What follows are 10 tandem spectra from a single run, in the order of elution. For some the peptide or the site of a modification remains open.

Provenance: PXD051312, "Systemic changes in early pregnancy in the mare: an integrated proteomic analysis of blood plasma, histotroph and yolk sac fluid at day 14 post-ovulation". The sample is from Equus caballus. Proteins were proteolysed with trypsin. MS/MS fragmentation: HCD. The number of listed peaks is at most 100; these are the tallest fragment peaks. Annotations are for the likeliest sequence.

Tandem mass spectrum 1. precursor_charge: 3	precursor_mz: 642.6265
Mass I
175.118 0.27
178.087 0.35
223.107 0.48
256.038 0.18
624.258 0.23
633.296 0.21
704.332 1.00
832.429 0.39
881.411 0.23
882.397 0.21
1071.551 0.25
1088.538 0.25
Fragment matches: 175.118 y1 +R, 633.296 y5, 704.332 y6 +A, 832.429 y7 +K, 1088.538 y9 +QQ, 881.411 y15^2+, 223.107 a2
Best candidate: YSEEEQAQQKAENSQR via the M+1 peak
Probability correct: 90%
Share of listed intensity explained: 70%; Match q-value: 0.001

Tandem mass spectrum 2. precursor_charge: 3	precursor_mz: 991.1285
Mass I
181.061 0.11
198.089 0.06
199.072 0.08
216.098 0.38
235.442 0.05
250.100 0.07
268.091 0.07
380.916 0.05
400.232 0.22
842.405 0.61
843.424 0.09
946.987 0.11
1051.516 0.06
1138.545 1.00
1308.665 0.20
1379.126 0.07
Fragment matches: 400.232 y4, 842.405 y8, 1138.545 y11 +PAQ, 1308.665 y13 +GI, 946.987 y20^2+, 216.098 b2 +SQ, 198.089 b2-H2O, 199.072 b2-NH3
Best candidate: SQSSDTEQQSPTSGGGKGIPAQPSEEGPAR via the M+1 peak
Probability correct: 60%

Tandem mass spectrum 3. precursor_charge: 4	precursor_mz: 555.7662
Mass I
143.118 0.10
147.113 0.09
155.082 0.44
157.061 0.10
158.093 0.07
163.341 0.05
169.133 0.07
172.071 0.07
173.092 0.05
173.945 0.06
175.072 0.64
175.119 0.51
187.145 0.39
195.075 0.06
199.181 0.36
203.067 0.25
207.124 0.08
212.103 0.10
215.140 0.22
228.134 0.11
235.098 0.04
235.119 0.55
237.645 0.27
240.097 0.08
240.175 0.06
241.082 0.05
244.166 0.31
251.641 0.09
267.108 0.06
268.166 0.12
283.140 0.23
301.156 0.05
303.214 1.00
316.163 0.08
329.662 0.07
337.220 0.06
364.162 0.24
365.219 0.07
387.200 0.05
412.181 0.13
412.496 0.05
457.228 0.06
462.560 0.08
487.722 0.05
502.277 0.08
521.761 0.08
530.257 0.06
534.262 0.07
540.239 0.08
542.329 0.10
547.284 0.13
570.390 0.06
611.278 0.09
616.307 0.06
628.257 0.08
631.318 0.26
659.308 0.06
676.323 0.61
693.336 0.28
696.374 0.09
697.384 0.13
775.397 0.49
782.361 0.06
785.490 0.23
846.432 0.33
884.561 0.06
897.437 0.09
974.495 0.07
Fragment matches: 175.119 y1 +R, 303.214 y2 +K, 547.284 y4 +ED, 676.323 y5 +E, 775.397 y6 +V, 846.432 y7 +A, 974.495 y8 +Q, 693.336 y12^2+, 462.560 y12^3+, 203.067 b2 +DS, 158.093 y1-NH3, 530.257 y4-NH3, 329.662 y5-H2O^2+, 175.072 a2, 155.082 int. PG, 207.124 int. PH-CO, 235.119 int. PH, 267.108 int. HE, 268.166 int. PGL, 283.140 int. PGQ, 364.162 int. PHE, 365.219 int. PGLP, 412.181 int. EPGQ, 502.277 int. PGLPH, 540.239 int. PGQEQ, 611.278 int. PGQEQA, 631.318 int. PGLPHE
Best candidate: DSPGLPHEPGQEQAVEEDKR via the M+2 peak
Probability correct: 99%
Share of listed intensity explained: 62%; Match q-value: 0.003

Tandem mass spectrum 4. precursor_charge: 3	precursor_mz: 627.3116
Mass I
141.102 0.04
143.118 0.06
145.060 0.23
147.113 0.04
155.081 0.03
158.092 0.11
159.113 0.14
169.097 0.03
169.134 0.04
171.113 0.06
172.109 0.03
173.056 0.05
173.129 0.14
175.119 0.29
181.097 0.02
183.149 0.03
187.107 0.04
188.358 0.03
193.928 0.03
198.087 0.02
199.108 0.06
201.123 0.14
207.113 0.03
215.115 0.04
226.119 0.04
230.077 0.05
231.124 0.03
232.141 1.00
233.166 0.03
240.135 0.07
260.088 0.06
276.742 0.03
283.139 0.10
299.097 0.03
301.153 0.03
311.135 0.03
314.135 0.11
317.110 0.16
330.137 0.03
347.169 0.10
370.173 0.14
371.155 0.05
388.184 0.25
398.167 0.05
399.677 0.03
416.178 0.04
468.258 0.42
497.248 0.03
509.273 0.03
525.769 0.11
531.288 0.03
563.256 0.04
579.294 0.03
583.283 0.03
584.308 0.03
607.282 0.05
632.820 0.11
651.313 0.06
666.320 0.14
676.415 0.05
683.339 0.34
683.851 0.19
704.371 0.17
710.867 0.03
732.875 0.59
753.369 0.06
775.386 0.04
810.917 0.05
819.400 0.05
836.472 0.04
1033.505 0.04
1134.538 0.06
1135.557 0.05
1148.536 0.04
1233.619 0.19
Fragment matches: 175.119 y1 +R, 232.141 y2 +G, 347.169 y3 +N(deam), 666.320 y6 +GVY, 468.258 y8^2+ +LR, 525.769 y9^2+ +D, 583.283 y10^2+ +D, 632.820 y11^2+ +V, 683.339 y12^2+ +T, 732.875 y13^2+ +V, 810.917 y15^2+ +GV, 579.294 y16^3+ +D, 145.060 b2 +SG, 260.088 b3 +D, 317.110 b4 +G, 416.178 b5 +V, 158.092 y1-NH3, 215.115 y2-NH3, 330.137 y3-NH3, 1033.505 y9-NH3, 1148.536 y10-NH3, 299.097 b4-H2O, 398.167 b5-H2O, 388.184 a5, 173.056 int. GD, 173.129 int. VT-CO, 201.123 int. VT, 230.077 int. GDG
Best candidate: SGDGVVTVDDLRGVYN(deam)GR
Probability correct: 99%
Share of listed intensity explained: 64%; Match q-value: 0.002

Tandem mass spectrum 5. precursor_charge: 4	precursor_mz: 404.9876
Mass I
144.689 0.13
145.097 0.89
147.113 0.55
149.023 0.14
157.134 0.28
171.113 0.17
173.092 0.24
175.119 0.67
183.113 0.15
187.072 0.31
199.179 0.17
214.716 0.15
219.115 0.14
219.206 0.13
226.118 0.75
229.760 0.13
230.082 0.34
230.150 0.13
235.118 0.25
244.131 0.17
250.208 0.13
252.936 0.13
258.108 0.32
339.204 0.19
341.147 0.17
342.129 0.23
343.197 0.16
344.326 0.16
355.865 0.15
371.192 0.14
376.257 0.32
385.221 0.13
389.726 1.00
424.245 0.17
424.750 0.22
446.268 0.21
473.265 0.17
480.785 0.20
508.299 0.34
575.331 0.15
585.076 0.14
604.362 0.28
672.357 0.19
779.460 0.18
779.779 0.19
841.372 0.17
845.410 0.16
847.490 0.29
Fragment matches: 147.113 y1 +K, 376.257 y3 +TK, 604.362 y5 +LD, 847.490 y7 +DK, 424.245 y7^2+, 480.785 y8^2+ +L, 173.092 b2 +TA, 343.197 b4 +LG, 473.265 y4-H2O, 145.097 a2, 258.108 int. GEA, 371.192 int. ALGE, 424.750 y7^2+ isotope
Best candidate: TALGEALLDKLDTKK via the M+1 peak
Probability correct: 99%
Share of listed intensity explained: 32%; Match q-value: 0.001

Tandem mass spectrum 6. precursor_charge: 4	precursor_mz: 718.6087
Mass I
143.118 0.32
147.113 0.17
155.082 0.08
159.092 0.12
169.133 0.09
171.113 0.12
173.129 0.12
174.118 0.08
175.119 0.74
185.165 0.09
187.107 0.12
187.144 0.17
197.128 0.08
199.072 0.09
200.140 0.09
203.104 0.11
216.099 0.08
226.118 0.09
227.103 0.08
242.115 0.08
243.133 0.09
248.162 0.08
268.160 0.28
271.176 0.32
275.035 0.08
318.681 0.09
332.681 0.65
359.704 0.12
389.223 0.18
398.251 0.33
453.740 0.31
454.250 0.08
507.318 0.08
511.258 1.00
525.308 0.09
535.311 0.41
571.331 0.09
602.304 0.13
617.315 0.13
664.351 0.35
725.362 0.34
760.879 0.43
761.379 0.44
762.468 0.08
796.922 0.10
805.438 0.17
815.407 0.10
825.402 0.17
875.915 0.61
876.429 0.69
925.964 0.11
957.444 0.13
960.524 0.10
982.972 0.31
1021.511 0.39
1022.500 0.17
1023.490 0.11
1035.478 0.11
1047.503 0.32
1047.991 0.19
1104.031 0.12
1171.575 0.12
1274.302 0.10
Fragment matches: 175.119 y1 +R, 617.315 y10^2+, 725.362 y12^2+ +SE, 760.879 y13^2+ +A, 825.402 y14^2+ +E, 875.915 y15^2+ +T, 982.972 y17^2+ +DV, 1047.503 y18^2+ +E, 1104.031 y19^2+ +L, 398.251 b3 +RLQ, 535.311 b4 +H, 268.160 b4^2+, 664.351 b5 +E, 332.681 b5^2+, 389.223 b6^2+ +L, 453.740 b7^2+ +E, 1021.511 b8 +D, 511.258 b8^2+, 271.176 y2-NH3, 602.304 b10-H2O^2+, 507.318 a4, 216.099 int. NT, 243.133 int. EL, 761.379 y13^2+ isotope
Best candidate: RLQHELEDVTEASESMNRELNTLR via the M+1 peak
Probability correct: 99%
Share of listed intensity explained: 62%; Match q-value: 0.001

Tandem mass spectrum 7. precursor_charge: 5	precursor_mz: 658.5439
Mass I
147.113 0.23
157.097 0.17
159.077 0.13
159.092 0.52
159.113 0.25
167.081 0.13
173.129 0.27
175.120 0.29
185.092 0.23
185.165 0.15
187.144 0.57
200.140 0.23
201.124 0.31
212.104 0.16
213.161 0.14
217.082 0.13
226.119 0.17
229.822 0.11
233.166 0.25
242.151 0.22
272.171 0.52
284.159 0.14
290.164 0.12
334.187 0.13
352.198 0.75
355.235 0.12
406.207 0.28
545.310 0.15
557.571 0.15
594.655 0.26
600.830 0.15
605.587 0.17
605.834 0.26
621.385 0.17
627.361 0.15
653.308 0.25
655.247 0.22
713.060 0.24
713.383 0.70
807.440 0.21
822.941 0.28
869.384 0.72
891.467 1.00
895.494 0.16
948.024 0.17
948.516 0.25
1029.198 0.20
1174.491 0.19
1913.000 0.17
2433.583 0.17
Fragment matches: 147.113 y1 +K, 406.207 y4 +GMA, 822.941 y16^2+, 891.467 y17^2+ +H, 594.655 y17^3+, 948.024 y18^2+ +L, 352.198 b3 +TLH, 653.308 b5 +WD, 869.384 b7 +TD, 200.140 y2-H2O, 201.124 y2-NH3, 334.187 b3-H2O, 187.144 a2, 157.097 int. PS-CO, 167.081 int. PS-H2O, 185.092 int. PS, 185.165 int. VL-CO, 213.161 int. VL, 217.082 int. DT, 242.151 int. LQ, 284.159 int. PSV, 355.235 int. LQL, 159.092 imm(W)
Best candidate: TLHWDTDPSVLQLHSDSDLGRGPIKLGMAK via the M+1 peak
Probability correct: 90%
Share of listed intensity explained: 54%; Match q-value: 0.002

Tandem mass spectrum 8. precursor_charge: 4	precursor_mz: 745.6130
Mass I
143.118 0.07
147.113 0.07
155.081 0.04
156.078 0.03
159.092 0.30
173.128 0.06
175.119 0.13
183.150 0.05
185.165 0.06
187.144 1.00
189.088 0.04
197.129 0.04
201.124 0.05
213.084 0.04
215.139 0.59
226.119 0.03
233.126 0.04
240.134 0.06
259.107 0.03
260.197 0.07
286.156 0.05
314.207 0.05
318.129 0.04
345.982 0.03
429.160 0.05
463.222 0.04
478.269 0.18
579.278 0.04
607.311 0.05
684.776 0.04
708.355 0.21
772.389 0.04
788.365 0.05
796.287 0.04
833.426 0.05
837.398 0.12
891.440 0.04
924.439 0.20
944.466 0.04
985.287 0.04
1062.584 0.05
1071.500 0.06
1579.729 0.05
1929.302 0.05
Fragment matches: 147.113 y1 +K, 260.197 y2 +L, 478.269 y4 +SM, 607.311 y5 +E, 708.355 y6 +T, 837.398 y7 +E, 924.439 y8 +S, 1071.500 y9 +F, 215.139 b2 +TL, 314.207 b3 +V, 197.129 b2-H2O, 187.144 a2, 286.156 int. VW, 318.129 int. SET, 159.092 imm(W)
Best candidate: TLVWSEKEQVEKSAYEFSETESMLK via the M+1 peak
Probability correct: 85%
Share of listed intensity explained: 69%; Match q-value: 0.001

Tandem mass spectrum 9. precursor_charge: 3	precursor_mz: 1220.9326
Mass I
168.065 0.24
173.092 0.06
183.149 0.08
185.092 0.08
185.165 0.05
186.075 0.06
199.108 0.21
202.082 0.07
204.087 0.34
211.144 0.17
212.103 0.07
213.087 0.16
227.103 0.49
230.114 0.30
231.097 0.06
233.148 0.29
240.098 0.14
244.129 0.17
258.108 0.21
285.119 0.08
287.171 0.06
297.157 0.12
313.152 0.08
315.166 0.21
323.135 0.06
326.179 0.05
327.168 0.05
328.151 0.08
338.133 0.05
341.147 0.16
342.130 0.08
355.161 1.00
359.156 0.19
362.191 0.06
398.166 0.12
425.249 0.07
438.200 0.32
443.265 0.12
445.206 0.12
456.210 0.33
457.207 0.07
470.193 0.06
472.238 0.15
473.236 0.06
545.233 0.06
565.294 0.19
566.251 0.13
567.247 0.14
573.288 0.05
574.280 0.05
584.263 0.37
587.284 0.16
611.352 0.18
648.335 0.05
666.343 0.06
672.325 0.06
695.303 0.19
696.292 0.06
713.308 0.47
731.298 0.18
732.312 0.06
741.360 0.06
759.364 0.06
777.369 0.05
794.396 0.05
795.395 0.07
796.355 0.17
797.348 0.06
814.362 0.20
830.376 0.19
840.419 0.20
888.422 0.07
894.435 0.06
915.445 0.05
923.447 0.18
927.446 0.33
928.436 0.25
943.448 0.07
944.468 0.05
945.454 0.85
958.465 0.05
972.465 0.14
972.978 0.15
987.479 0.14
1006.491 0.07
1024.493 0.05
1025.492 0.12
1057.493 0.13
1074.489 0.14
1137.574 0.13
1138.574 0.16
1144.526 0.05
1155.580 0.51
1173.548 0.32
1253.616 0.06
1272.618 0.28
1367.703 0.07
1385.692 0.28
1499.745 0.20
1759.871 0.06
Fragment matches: 233.148 y2 +TL, 362.191 y3 +E, 945.454 y8, 1155.580 y10 +PL, 315.166 b4, 443.265 b5 +K, 611.352 b7 +PA, 840.419 b10 +GGD, 987.479 b11 +F, 1173.548 b13 +GE, 587.284 b13^2+, 1272.618 b14 +V, 1385.692 b15 +L, 1499.745 b16 +N, 972.465 b21^2+, 1137.574 b25^2+, 472.238 y4-H2O, 573.288 y5-H2O, 574.280 y5-NH3, 830.376 y7-H2O, 927.446 y8-H2O, 928.436 y8-NH3, 1138.574 y10-NH3, 297.157 b4-H2O, 425.249 b5-H2O, 326.179 b8-NH3^2+, 1367.703 b15-H2O, 741.360 b16-H2O^2+, 287.171 a4, 212.103 int. ASA-H2O, 230.114 int. ASA, 244.129 int. ATA, 328.151 int. TEP, 341.147 int. EQT-H2O, 355.161 int. PEQ, 359.156 int. EQT, 398.166 int. PAGGD, 456.210 int. PEQT, 545.233 int. PAGGDF, 565.294 int. PLPEQ, 584.263 int. PEQTQ, 666.343 int. PLPEQT, 713.308 int. PEQTQE
Best candidate: VGGTKPAGGDFGEVLNSTANASATATEPLPEQTQETL via the M+2 peak
Probability correct: 90%
Share of listed intensity explained: 59%; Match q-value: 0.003

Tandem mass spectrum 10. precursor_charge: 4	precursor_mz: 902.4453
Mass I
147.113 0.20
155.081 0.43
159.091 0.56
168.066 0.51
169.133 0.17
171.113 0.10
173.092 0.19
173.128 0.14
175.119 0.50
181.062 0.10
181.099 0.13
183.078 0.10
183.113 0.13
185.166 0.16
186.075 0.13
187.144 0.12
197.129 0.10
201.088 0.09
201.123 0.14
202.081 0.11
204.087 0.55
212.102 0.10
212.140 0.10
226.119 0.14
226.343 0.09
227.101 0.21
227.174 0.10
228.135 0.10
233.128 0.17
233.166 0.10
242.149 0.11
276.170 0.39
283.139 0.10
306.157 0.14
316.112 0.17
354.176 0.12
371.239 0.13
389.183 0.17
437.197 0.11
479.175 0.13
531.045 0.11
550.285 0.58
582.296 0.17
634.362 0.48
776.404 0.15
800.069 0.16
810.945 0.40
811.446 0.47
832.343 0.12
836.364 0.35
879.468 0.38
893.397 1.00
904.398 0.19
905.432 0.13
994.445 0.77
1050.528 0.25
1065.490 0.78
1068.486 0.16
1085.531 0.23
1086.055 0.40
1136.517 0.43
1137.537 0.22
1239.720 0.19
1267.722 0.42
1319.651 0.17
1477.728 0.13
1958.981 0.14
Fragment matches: 175.119 y1 +R, 306.157 y2 +M, 437.197 y3 +M, 550.285 y4 +I, 836.364 y7 +NGD, 893.397 y8 +G, 994.445 y9 +T, 1065.490 y10 +A, 1136.517 y11 +A, 276.170 b2 +FK, 1267.722 b12, 634.362 b12^2+, 810.945 b17^2+, 371.239 b3-H2O, 1239.720 a12, 155.081 int. PG, 171.113 int. AV, 173.092 int. AT, 183.078 int. AE-H2O, 201.088 int. AE, 226.119 int. PGA, 228.135 int. AVG, 283.139 int. PGAG, 316.112 int. AED, 354.176 int. PGAGA, 479.175 int. YAED, 582.296 int. PGRVGD, 811.446 b17^2+ isotope
Best candidate: FKIPGRVGDSPIPGAGAYAEDAVGAAAATGNGDIMMR via the M+3 peak
Probability correct: 90%
Share of listed intensity explained: 55%